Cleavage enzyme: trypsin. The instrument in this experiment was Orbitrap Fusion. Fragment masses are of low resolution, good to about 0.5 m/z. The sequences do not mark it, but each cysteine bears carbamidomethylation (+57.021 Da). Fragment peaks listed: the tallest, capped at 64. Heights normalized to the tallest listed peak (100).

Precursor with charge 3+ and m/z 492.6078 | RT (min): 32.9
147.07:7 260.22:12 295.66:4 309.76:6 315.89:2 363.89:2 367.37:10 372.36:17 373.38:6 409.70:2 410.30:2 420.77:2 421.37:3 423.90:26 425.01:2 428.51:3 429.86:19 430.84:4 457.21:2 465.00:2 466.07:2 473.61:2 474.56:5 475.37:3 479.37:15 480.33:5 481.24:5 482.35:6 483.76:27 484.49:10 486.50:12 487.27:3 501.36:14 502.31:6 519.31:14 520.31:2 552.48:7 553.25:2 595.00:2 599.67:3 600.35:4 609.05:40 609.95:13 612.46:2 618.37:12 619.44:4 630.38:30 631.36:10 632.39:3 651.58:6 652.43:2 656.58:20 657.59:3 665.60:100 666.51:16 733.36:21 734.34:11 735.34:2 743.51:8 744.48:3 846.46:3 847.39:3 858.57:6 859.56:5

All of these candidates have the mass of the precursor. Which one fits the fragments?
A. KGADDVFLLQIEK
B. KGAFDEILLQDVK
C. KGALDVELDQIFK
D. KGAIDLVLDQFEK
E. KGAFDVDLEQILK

The answer is KGAFDVDLEQILK, option E.

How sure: high
What each peak is:
  147.07 y1
  260.22 y2
  309.76 b6^2
  367.37 b7^2
  372.36 y6^2
  423.90 b8^2
  429.86 y7^2
  479.37 y8^2 or b9-18^2
  501.36 y4
  519.31 b5
  520.31 b5 13C
  552.48 b10^2
  609.05 b11^2
  618.37 b6
  619.44 b6 13C
  630.38 y5
  631.36 y5 13C
  656.58 b12-18^2
  665.60 b12^2
  733.36 b7
  734.34 b7 13C
  743.51 y6
  744.48 y6 13C
  846.46 b8
  858.57 y7